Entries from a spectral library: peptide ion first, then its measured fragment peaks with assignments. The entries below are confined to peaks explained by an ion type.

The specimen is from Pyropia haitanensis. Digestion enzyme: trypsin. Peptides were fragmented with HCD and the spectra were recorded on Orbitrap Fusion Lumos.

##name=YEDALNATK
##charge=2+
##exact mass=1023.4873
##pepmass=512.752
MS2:
136.075=100 [immonium Y]
732.389=70 [y7]
265.118=65 [a2]
861.432=29 [y8]
617.366=18 [y6]
293.113=15 [b2]
433.245=12 [y4]
129.103=12 [y1-H2O]
546.331=11 [y5]
319.197=9 [y3]
408.143=9 [b3]
248.158=7 [y2]
714.367=7 [y7-H2O]
147.113=7 [y1]
Reliability: 99%

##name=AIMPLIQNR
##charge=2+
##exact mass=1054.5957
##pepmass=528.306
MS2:
740.446=100 [y6]
370.726=44 [y6(2+)]
157.134=41 [a2]
185.128=30 [b2]
530.306=24 [y4]
871.471=23 [y7]
643.388=22 [y5]
104.052=13 [immonium M]
175.119=10 [y1]
Reliability: 99%

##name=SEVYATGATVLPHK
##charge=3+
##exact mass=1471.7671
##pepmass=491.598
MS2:
381.227=100 [y3]
217.082=94 [b2]
189.086=87 [a2]
136.075=57 [immonium Y]
494.305=43 [y4]
822.486=41 [y8]
694.433=39 [y6]
923.519=38 [y9]
961.474=33 [b10-H2O]
994.572=28 [y10]
284.169=25 [y2]
Reliability: 99%